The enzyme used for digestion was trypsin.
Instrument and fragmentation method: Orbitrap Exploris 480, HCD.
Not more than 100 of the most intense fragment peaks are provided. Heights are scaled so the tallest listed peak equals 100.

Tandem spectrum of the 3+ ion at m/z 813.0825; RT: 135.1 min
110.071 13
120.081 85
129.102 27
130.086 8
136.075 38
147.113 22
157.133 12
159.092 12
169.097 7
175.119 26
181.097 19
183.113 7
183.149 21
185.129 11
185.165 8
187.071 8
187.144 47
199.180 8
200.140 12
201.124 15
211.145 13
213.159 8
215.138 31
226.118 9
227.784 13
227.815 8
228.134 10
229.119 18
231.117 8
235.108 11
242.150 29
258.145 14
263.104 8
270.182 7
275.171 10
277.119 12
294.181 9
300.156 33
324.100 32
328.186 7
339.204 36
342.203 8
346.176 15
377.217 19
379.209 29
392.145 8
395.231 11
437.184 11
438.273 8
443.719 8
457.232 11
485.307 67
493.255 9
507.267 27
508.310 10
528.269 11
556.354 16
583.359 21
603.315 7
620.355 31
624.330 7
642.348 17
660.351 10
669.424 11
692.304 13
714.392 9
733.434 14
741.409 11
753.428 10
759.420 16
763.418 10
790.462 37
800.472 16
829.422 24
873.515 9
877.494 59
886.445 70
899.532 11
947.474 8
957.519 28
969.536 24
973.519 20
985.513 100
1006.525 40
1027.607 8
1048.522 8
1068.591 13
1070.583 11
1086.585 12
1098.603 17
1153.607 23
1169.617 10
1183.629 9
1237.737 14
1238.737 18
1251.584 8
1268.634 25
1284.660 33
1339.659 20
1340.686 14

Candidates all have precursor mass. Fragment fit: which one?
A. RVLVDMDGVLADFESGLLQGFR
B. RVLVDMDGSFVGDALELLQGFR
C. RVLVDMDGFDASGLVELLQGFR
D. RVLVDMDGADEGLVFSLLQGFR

A: RVLVDMDGVLADFESGLLQGFR.

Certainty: fairly high, 90%
Fragment matches: 120.081: b2-NH3^2, 175.119: y1, 258.145: internal SGL, 270.182: internal GVL, 300.156: internal LAD, 328.186: internal LVD, 379.209: y3, 392.145: internal DFE, 443.719: b8^2, 493.255: b9^2, 507.267: y4, 583.359: b5, 603.315: y5-NH3, 620.355: y5, 714.392: b6, 733.434: y6, 790.462: y7, 829.422: b7, 877.494: y8, 886.445: b8, 957.519: a9, 985.513: b9, 1006.525: y9, 1098.603: b10, 1153.607: y10, 1169.617: b11, 1251.584: y11-NH3, 1268.634: y11, 1284.660: b12, 1339.659: y12